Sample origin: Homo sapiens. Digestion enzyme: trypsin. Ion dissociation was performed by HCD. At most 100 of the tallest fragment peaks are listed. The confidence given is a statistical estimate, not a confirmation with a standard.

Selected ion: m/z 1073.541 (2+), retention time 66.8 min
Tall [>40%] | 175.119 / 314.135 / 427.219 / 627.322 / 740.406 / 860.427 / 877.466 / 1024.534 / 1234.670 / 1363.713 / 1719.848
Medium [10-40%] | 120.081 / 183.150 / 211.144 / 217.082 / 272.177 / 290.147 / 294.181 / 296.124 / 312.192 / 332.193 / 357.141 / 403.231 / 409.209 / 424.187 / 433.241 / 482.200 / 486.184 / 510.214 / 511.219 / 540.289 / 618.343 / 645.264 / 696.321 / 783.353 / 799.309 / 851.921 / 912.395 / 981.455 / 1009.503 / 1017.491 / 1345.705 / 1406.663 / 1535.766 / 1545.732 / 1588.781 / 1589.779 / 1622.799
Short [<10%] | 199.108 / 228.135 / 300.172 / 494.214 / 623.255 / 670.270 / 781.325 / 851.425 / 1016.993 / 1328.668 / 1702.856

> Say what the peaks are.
{"120.08": "immonium F", "175.12": "y1", "183.15": "a2", "199.11": "int(PT)", "211.14": "b2", "217.08": "int(TD)", "290.15": "y2", "294.18": "b3-H2O", "296.12": "int(PTD-H2O)", "312.19": "b3", "314.14": "int(PTD)", "357.14": "int(DPSG)", "403.23": "y3", "409.21": "b4-H2O", "427.22": "b4", "486.18": "int(PSGDE)", "540.29": "y4", "627.32": "y5", "740.41": "y6", "783.35": "b8", "851.43": "y15-H2O++", "851.92": "y15-NH3++", "860.43": "y15++", "877.47": "y7", "912.40": "b9", "1016.99": "y18++", "1017.49": "y18++ 13C", "1024.53": "y8", "1234.67": "y10", "1345.71": "y11-H2O", "1363.71": "y11", "1406.66": "b13", "1535.77": "y13", "1588.78": "b15-H2O", "1622.80": "y14", "1719.85": "y15"}

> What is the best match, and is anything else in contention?
LPTDPSGDEPIFHISHIDR (probable)

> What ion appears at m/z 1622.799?
m/z 1622.799 is identified as y14, representing the last 14 residues (SGDEPIFHISHIDR), charge 1+.

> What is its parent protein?
Intersectin-1 (ITSN1, Q15811), residues 1529 to 1547.

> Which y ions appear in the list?
y1, y2, y3, y4, y5, y6, y7, y8, y10, y11, y13, y14, y15 and y18.

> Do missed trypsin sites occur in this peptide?
Zero missed sites.